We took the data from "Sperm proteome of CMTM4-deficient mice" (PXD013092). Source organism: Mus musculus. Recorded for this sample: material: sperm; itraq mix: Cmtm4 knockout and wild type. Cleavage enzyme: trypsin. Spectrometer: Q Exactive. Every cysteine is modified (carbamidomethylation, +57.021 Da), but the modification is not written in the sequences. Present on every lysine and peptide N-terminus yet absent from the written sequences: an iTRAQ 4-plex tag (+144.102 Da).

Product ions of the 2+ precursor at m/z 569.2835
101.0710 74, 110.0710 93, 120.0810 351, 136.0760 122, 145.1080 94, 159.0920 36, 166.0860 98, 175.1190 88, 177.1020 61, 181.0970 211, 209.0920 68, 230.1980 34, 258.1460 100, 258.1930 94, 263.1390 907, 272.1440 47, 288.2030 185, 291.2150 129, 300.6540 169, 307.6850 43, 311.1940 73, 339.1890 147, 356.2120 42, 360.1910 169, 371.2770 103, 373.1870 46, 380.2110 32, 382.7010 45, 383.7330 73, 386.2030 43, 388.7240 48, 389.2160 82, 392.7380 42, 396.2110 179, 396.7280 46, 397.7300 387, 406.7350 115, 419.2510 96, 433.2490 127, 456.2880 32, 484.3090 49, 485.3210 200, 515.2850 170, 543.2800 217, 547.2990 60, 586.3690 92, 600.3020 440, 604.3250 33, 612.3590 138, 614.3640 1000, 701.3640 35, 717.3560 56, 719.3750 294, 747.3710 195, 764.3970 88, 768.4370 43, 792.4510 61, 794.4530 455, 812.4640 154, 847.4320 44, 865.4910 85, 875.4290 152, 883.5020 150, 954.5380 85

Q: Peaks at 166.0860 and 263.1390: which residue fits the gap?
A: The distance between the peaks is 97.0530, which fits the residue mass of proline (P), 97.0528.

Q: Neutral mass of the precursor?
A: It comes to 1136.552 Da, via (m/z − 1.00728) × 2.

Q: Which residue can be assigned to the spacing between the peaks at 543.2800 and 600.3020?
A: The difference is 57.0220, which corresponds to glycine (G), residue mass 57.0215.

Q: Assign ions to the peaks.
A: 166.0860: y1, 263.1390: y2, 339.1890: b2, 396.2110: b3, 543.2800: b4, 272.1440: b4^2, 600.3020: b5, 300.6540: b5^2, 747.3710: b6, 875.4290: b7, 373.1870: y3-H2O, 311.1940: a2, 515.2850: a4, 719.3750: a6, 847.4320: a7, 101.0710: imm Q, 110.0710: imm H, 120.0810: imm F, 145.1080: intact tag

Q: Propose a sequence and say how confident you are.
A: GHGFGFQPF
Estimated probability: 0.99
Other possibilities: none

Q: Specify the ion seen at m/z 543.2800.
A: Ion: b4. m/z: 543.2800. Corresponds to the first 4 residues (GHGF), charge 1+.

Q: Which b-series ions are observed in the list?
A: b2, b3, b4, b5, b6 and b7.

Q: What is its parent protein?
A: Sperm-associated antigen 8 (Spag8, Q3V0Q6), residues 73 to 81.